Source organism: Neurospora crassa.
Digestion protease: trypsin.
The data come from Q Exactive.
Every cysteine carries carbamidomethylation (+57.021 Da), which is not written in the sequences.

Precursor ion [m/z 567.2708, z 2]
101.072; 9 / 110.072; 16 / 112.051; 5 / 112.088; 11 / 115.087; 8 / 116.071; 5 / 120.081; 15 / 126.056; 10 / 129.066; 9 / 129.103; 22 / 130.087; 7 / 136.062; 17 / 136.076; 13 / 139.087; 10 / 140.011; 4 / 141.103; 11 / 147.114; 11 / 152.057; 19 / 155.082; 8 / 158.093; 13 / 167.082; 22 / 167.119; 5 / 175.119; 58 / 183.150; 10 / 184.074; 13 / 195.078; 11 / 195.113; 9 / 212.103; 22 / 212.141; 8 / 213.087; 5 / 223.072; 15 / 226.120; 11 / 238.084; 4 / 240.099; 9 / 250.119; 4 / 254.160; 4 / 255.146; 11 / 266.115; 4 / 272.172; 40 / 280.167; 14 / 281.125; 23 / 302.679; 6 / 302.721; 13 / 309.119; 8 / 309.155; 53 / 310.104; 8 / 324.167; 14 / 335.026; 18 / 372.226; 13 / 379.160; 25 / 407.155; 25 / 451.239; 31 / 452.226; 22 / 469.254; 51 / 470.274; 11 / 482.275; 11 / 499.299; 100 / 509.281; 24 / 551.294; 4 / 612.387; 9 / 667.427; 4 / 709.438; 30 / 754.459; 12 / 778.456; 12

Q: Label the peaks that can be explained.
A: y1 175.119 | y4 499.299 | y5 612.387 | y6 709.438 | y1-NH3 158.093 | y4-NH3 482.275 | y7-H3PO4 778.456 | b2-H2O 240.099 | a1 101.072 | immonium R-NH3 112.088

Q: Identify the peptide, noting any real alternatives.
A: {"QES(+79.97)PLPNIR": "99%"}

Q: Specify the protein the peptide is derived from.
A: Chromatin-remodeling ATPase INO80 (crf2-1, Q872I5), residues 549 to 557.

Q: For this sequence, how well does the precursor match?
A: m/z (calc) = 567.2712; error = -0.7 ppm.